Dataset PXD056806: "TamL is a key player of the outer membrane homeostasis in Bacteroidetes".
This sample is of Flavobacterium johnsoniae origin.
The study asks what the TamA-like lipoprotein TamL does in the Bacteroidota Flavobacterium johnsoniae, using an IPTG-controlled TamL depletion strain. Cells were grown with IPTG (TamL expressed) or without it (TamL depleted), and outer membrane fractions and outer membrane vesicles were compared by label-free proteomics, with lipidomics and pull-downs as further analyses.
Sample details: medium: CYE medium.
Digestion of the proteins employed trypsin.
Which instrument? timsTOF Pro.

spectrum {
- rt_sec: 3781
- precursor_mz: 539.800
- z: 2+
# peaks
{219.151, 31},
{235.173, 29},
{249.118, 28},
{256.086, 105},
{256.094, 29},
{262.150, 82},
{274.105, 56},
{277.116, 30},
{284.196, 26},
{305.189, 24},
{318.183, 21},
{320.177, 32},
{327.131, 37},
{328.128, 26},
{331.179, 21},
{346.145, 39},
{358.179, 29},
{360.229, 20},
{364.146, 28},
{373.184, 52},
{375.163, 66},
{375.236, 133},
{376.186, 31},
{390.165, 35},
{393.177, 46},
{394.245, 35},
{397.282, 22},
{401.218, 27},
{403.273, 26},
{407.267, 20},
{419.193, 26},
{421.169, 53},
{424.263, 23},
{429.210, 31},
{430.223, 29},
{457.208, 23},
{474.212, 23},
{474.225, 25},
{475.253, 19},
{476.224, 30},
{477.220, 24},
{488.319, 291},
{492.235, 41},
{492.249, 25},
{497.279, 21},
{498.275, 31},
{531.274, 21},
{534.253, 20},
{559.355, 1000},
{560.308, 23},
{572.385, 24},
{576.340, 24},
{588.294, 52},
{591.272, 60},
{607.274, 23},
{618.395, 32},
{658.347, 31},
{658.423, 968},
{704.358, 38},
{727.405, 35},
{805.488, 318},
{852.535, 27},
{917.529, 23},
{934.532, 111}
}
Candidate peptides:
- GSEFVALISR (99%)
Modifications: none
Calculated mass: 1077.5819 Da
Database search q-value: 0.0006
From protein: DNA helicase RecQ (Fjoh_0281, A5FNA4)
Cleavage: one end was not made by the enzyme
Annotated peaks:
  262.15 y2+
  375.24 y3+
  488.32 y4+
  559.36 y5+
  658.42 y6+
  805.49 y7+
  934.53 y8+
  274.11 b3+
  421.17 b4+
  591.27 b6+
  704.36 b7+
  394.25 y7-H2O++
  256.09 b3-H2O+
  393.18 a4+
  277.12 int. EF
  284.20 int. VAL
  318.18 int. FVA
  364.15 int. SEF
  376.19 int. EFV
  397.28 int. VALI